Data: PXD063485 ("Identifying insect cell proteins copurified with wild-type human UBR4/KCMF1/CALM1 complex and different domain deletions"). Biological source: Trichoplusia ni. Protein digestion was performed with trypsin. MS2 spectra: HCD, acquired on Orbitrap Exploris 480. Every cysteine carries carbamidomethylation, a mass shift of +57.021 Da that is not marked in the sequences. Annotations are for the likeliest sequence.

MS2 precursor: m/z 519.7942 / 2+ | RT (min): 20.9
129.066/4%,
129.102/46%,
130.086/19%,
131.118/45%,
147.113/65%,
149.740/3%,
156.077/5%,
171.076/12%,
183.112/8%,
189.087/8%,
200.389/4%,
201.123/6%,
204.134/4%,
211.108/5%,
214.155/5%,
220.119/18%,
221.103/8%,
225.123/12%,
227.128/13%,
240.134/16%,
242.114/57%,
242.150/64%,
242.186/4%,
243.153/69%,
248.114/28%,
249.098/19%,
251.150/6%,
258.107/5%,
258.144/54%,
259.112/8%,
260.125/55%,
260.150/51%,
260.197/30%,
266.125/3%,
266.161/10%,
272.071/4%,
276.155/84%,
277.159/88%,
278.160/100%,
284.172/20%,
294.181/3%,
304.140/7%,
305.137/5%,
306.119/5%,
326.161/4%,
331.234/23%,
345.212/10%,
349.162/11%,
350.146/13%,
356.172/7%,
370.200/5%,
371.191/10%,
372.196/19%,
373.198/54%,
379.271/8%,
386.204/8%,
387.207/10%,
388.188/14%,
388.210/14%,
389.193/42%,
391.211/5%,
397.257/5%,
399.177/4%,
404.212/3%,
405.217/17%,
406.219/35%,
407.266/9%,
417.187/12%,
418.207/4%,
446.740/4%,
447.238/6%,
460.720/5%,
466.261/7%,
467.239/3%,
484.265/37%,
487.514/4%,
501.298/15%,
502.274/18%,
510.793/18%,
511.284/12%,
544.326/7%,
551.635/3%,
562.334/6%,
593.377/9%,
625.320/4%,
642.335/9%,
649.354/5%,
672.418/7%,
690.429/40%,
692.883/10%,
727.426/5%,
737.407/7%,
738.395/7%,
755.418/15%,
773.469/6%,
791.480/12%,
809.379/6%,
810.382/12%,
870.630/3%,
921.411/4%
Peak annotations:
147.113: y1
284.172: y2
397.257: y3
593.377: y5
690.429: y6
773.469: y7
266.125: b2
349.162: b3
642.335: b6
755.418: b7
446.740: b8++
129.102: y1-H2O
130.086: y1-NH3
266.161: y2-H2O
248.114: b2-H2O
249.098: b2-NH3
737.407: b7-H2O
738.395: b7-NH3
727.426: a7
510.793: precursor-H2O++
511.284: precursor-NH3++
Candidate: QHT[Dehydrated]PPVLHK
ID confidence: 90%
Other possibilities: none found
Mods: dehydration on T3 | Monoisotopic mass: 1037.5770 Da | Precursor mass error: -3.1 ppm | Bonds covered: 6 of 8 | From protein: Ataxin-2-like protein (LOC113495904, A0A7E5VQT9) | Organism: Trichoplusia ni | Precursor neutral mass: 1037.574 Da